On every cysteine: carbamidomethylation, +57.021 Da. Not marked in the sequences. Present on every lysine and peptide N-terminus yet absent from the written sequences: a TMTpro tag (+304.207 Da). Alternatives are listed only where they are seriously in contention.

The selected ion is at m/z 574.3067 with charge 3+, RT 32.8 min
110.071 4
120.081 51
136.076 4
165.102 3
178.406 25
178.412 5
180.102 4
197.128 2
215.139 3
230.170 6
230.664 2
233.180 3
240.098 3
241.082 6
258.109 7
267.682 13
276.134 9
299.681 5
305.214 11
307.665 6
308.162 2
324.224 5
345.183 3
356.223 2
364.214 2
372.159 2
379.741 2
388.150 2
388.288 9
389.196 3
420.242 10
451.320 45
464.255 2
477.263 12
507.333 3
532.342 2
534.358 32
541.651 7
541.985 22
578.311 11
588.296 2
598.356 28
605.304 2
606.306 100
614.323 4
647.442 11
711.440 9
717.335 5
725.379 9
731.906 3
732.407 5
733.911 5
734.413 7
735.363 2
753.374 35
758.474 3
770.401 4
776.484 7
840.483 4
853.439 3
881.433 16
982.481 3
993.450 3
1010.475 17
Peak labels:
mz,ion
451.320,y1
598.356,y2
299.681,y2²⁺
711.440,y3
356.223,y3²⁺
840.483,y4
420.242,b1
477.263,b2
606.306,b3
753.374,b4
881.433,b5
1010.475,b6
534.358,y2-CH4SO
267.682,y2-CH4SO²⁺
647.442,y3-CH4SO
324.224,y3-CH4SO²⁺
776.484,y4-CH4SO
614.323,y7-NH3²⁺
588.296,b3-H2O
735.363,b4-H2O
993.450,b6-NH3
578.311,a3
725.379,a4
853.439,a5
982.481,a6
240.098,QE-H2O internal
258.109,QE internal
276.134,FQ internal
120.081,Imm-F
305.214,cleaved tag
Suggested sequence: DGEFQELM(ox)K
Probability: 99%
Theoretical neutral mass: 1719.8999 Da | Precursor mass error: -0.9 ppm | Bond coverage: 8 of 8 | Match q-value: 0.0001 | Measured neutral mass: 1719.898 Da | Stretches of unproven order: none

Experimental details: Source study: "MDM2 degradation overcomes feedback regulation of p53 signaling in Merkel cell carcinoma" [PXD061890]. Species sampled: Homo sapiens. The sample was digested using trypsin. The fragmentation method was HCD, and the measurements were made on Orbitrap Fusion Lumos.